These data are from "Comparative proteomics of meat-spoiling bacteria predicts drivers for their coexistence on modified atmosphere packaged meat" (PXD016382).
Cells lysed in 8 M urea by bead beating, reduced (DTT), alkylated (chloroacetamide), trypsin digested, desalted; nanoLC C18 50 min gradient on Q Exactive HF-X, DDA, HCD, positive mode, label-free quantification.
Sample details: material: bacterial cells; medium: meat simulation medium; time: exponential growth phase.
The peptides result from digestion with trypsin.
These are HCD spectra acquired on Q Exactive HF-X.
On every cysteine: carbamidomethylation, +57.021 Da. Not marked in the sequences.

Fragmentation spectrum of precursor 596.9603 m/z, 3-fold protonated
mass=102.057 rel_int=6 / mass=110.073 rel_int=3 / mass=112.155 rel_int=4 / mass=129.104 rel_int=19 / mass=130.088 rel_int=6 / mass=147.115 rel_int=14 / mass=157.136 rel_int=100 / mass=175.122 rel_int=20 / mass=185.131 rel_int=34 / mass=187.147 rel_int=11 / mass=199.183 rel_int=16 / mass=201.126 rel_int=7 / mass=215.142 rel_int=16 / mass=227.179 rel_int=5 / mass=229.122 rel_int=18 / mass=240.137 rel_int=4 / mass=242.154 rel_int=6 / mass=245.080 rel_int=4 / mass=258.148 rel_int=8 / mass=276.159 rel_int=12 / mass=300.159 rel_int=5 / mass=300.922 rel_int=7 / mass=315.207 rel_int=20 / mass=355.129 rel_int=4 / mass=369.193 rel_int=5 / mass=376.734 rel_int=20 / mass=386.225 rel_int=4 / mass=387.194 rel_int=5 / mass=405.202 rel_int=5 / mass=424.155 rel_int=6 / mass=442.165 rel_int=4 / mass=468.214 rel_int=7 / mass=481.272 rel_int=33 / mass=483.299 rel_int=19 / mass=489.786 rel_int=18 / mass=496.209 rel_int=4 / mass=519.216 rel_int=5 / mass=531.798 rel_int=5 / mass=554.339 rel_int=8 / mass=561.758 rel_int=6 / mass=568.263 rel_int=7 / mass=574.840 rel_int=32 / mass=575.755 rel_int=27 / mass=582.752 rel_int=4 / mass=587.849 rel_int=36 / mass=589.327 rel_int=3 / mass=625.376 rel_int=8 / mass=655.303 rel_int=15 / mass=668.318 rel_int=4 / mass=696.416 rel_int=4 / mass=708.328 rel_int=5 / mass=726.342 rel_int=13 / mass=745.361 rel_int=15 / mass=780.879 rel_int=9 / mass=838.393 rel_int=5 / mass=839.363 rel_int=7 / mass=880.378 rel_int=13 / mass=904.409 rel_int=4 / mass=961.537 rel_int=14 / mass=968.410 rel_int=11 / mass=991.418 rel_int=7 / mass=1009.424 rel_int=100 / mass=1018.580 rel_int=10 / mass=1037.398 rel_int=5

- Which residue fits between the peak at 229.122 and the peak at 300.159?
  Observed difference: 71.037. Matching residue: alanine (A). Residue mass: 71.037.

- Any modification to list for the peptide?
  No, none.

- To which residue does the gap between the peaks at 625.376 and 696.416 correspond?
  The observed gap, 71.040, agrees with the residue mass of alanine (A), 71.037.

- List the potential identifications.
  IDAPGHEEDEAAAPAPAK
How sure: 99%
Other candidates: nothing close

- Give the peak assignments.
  102.06 [imm E], 110.07 [imm H], 129.10 [y1-H2O+], 130.09 [y1-NH3+], 147.12 [y1+], 201.13 [a2+], 229.12 [b2+], 242.15 [y5++], 300.16 [b3+], 315.21 [y3+], 483.30 [y5+], 554.34 [y6+], 582.75 [b11++], 625.38 [y7+], 668.32 [y13++], 696.42 [y8+], 745.36 [y15++], 780.88 [y16++], 838.39 [y17++]

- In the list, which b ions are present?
  b2, b3 and b11.